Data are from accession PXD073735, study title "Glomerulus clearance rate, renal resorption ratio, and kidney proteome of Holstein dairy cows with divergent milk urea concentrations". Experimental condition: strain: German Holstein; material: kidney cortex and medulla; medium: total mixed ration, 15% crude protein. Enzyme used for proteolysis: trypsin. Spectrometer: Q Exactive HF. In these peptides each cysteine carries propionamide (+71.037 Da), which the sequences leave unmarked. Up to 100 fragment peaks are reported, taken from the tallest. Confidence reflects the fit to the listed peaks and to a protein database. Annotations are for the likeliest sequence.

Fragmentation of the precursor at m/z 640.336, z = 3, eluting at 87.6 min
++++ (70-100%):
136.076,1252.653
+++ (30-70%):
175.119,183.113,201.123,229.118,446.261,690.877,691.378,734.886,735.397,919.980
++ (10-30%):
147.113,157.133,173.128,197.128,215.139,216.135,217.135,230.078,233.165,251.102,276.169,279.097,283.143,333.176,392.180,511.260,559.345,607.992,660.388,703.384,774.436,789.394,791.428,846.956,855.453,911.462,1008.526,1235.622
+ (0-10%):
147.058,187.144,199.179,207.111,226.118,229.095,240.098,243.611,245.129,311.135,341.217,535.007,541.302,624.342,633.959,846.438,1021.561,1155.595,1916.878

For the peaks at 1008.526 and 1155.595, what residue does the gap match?
The spacing of 147.069 matches phenylalanine (F), whose residue mass is 147.068.

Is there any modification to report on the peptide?
None to report.

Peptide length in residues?
Peptide length = 16 residues.

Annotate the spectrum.
147.113 (y_1) | 333.176 (y_3) | 446.261 (y_4) | 559.345 (y_5) | 660.388 (y_6) | 774.436 (y_7) | 1008.526 (y_9) | 1155.595 (y_10) | 1252.653 (y_11) | 690.877 (y_12²⁺) | 229.118 (b_2) | 392.180 (b_3) | 911.462 (b_7) | 1235.622 (y_11-NH3) | 201.123 (a_2) | 187.144 (int TL-CO) | 197.128 (int TL-H2O) | 215.139 (int TL) | 245.129 (int PF) | 251.102 (int DY-CO) | 276.169 (int FK) | 279.097 (int DY) | 283.143 (int YF-CO) | 311.135 (int YF) | 136.076 (immonium Y) | 691.378 (y_12²⁺ M+1)

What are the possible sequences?
LDYFKPFSFNTLLGEK - confident

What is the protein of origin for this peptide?
Chromosome 17 C4orf33 homolog (C17H4orf33, A0AAA9TF59), residues 256 to 271.

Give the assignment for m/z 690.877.
That peak, m/z 690.877, is y_12²⁺: the last 12 residues (KPFSFNTLLGEK), charge 2+.

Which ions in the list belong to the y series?
y1, y3, y4, y5, y6, y7, y9, y10, y11 and y12.

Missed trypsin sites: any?
There are none.